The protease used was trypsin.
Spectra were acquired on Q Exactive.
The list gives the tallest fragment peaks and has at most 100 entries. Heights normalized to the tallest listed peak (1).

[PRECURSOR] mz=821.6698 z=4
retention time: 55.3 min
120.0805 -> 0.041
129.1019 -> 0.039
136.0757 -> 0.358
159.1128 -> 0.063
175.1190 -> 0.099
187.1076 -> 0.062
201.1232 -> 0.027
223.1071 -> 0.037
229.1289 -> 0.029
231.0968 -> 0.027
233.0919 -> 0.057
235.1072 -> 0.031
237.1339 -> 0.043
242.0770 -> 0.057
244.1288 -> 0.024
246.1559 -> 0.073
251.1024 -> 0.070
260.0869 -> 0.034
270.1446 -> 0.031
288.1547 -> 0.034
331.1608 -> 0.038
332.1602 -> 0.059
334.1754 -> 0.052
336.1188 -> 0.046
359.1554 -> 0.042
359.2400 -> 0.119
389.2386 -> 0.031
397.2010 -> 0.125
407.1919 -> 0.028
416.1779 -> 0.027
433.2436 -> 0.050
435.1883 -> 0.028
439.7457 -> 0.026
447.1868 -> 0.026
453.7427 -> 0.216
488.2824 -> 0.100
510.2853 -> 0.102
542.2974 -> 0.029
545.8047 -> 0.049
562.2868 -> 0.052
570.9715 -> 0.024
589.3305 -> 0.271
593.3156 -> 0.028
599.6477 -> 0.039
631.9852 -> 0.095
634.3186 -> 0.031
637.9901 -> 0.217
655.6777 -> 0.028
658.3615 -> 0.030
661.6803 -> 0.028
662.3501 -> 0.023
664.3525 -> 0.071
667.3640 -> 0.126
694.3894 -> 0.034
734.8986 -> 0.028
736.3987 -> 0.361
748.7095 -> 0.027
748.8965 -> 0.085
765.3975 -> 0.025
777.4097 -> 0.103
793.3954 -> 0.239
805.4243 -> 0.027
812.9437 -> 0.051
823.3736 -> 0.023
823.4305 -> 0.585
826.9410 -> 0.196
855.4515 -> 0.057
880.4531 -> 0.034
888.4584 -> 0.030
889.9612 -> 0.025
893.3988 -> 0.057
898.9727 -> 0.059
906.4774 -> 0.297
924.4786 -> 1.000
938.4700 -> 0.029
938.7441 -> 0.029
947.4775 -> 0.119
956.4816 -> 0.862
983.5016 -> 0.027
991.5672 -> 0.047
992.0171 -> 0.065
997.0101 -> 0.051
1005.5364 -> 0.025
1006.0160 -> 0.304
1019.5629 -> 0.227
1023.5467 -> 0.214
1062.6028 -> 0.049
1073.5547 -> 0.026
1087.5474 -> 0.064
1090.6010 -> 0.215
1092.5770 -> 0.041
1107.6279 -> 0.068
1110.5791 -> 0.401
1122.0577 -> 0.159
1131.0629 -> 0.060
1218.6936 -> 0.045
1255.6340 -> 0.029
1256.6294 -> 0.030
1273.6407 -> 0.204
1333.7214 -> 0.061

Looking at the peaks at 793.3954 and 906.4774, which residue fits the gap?
The residue mass of leucine or isoleucine (L/I) is 113.0841, which matches the gap of 113.0820.

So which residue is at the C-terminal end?
Arginine [R].

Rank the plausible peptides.
HVREAAEILAKDYGVGSDVYSVTSFTELAR
Confidence: near certain

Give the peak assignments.
120.08: immonium F, 136.08: immonium Y, 159.11: int. SV-CO, 175.12: y1, 187.11: int. SV, 201.12: int. VT, 223.11: int. YS-CO, 229.13: y2-NH3, 231.10: int. TE, 233.09: int. YS-H2O, 235.11: int. SF, 237.13: b2, 242.08: int. GSD-H2O, 244.13: int. KD, 246.16: y2, 251.10: int. YS, 260.09: int. GSD, 288.15: b5-H2O^2, 336.12: int. DYG, 359.16: int. VGSD, 359.24: y3, 397.20: b7^2, 407.19: int. KDY, 435.19: int. DYGV, 453.74: b8^2, 488.28: y4, 510.29: b9^2, 545.80: b10^2, 589.33: y5, 593.32: b5, 599.65: b17^3, 637.99: b18^3, 658.36: b12-H2O^2, 664.35: b6, 667.36: b12^2, 736.40: y6, 748.90: b13^2, 765.40: a7, 777.41: b14^2, 793.40: b7, 805.42: y7-H2O, 823.43: y7, 826.94: b15^2, 855.45: b16^2, 889.96: b17-H2O^2, 898.97: b17^2, 906.48: b8, 924.48: y8, 947.48: b18-H2O^2, 956.48: b18^2, 991.57: a9, 997.01: b19-H2O^2, 1005.54: y9-H2O, 1006.02: b19^2, 1019.56: b9, 1023.55: y9, 1062.60: a10, 1087.55: b20^2, 1090.60: b10, 1092.58: y10-H2O, 1110.58: y10, 1122.06: b21-H2O^2, 1131.06: b21^2, 1218.69: b11, 1255.63: y11-H2O, 1256.63: y11-H2O iso1, 1273.64: y11, 1333.72: b12